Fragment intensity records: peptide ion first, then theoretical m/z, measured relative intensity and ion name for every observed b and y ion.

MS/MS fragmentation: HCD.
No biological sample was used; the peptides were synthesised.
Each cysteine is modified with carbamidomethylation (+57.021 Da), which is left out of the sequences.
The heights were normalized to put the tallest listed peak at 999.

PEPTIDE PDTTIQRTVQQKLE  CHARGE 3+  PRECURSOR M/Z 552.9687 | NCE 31
-----
780.423 | 999 y13 2+
722.910 | 948 y12 2+
213.087 | 897 b2
261.145 | 435 y2
148.060 | 384 y1
672.386 | 333 y11 2+
621.862 | 307 y10 2+
314.135 | 256 b3
389.239 | 230 y3
565.320 | 230 y9 2+
698.881 | 205 b12 2+
634.833 | 154 b11 2+
457.241 | 128 b8 2+
570.804 | 128 b10 2+
415.182 | 102 b4
506.775 | 102 b9 2+
645.357 | 102 y5
517.298 | 77 y4
406.717 | 51 b7 2+
501.291 | 51 y8 2+
528.266 | 51 b5
755.423 | 51 b13 2+
1012.542 | 51 b9
1140.601 | 51 b10
744.425 | 26 y6
1268.659 | 26 b11
-----

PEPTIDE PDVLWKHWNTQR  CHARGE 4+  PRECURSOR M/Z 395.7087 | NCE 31
-----
213.087 | 999 b2
312.155 | 979 b3
404.225 | 705 y3
518.268 | 646 y4
421.207 | 509 y6 2+
175.119 | 490 y1
303.178 | 490 y2
704.347 | 470 y5
841.406 | 372 y6
485.254 | 274 y7 2+
634.836 | 274 y9 2+
425.239 | 215 b4
578.294 | 215 y8 2+
423.560 | 78 y9 3+
969.501 | 78 y7
392.870 | 59 b9 3+
611.319 | 59 b5
202.616 | 39 y3 2+
438.740 | 39 b7 2+
531.780 | 39 b8 2+
292.829 | 20 b7 3+
354.855 | 20 b8 3+
456.583 | 20 y10 3+
-----

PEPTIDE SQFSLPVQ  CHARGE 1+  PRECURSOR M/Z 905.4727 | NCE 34
-----
343.198 | 999 y3
216.098 | 500 b2
147.076 | 470 y1
363.166 | 220 b3
246.145 | 170 y2
456.282 | 120 y4
450.198 | 90 b4
563.282 | 30 b5
-----

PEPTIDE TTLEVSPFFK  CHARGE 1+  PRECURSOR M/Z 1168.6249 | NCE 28
-----
538.302 | 999 y4
625.334 | 480 y5
724.403 | 140 y6
445.229 | 130 b4
294.181 | 90 y2
853.445 | 80 y7
631.330 | 70 b6
544.298 | 60 b5
1022.519 | 60 b9
875.451 | 40 b8
966.529 | 40 y8
441.250 | 30 y3
728.383 | 20 b7
-----

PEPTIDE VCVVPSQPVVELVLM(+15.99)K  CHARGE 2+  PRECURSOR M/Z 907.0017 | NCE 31
-----
359.175 | 999 b3
260.106 | 749 b2
1355.760 | 320 y12
1043.617 | 160 y9
458.243 | 110 b4
407.232 | 60 y3
619.385 | 50 y5
678.384 | 50 y12 2+
748.427 | 50 y6
506.301 | 40 y4
294.148 | 30 y2
847.496 | 30 y7
727.918 | 20 y13 2+
1258.708 | 20 y11
1454.829 | 20 y13
770.387 | 10 b7
1553.897 | 10 y14
-----

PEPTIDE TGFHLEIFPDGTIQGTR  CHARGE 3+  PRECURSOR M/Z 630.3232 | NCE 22
-----
472.743 | 999 y9 2+
945.483 | 719 b8
473.245 | 549 b8 2+
798.414 | 340 b7
944.480 | 340 y9
461.247 | 220 y4
847.427 | 120 y8
574.331 | 110 y5
732.400 | 110 y7
333.188 | 100 y3
546.278 | 100 y10 2+
685.330 | 60 b6
658.320 | 50 b12 2+
287.669 | 40 y5 2+
675.378 | 40 y6
399.711 | 30 b7 2+
579.285 | 30 b10 2+
1315.632 | 30 b12
366.704 | 20 y7 2+
521.771 | 20 b9 2+
607.796 | 20 b11 2+
714.862 | 20 b13 2+
1157.563 | 20 b10
1214.584 | 20 b11
231.127 | 10 y4 2+
338.193 | 10 y6 2+
556.288 | 10 b5
778.891 | 10 b14 2+
-----

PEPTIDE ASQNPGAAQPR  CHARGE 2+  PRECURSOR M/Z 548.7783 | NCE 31
-----
696.379 | 999 y7
810.422 | 260 y8
348.693 | 230 y7 2+
272.172 | 170 y2
599.326 | 160 y6
471.267 | 130 y4
401.178 | 90 b4
542.305 | 80 y5
287.135 | 50 b3
400.230 | 50 y3
159.076 | 40 b2
405.714 | 30 y8 2+
175.119 | 20 y1
938.480 | 20 y9
-----

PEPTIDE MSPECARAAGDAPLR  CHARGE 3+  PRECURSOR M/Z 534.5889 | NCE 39
-----
456.293 | 999 y4
643.817 | 809 y12 2+
692.344 | 759 y13 2+
579.296 | 659 y11 2+
175.119 | 460 y1
735.860 | 220 y14 2+
770.416 | 140 y8
219.080 | 130 b2
699.378 | 120 y7
385.256 | 110 y3
628.341 | 110 y6
499.281 | 100 y10 2+
832.344 | 60 b7
571.320 | 50 y5
193.132 | 30 y3 2+
288.203 | 20 y2
463.762 | 10 y9 2+
-----

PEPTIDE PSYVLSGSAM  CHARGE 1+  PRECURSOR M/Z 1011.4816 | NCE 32
-----
348.155 | 999 b3
447.224 | 889 b4
560.308 | 230 b5
185.092 | 210 b2
565.265 | 110 y6
647.340 | 110 b6
452.181 | 40 y5
704.361 | 40 b7
791.393 | 40 b8
-----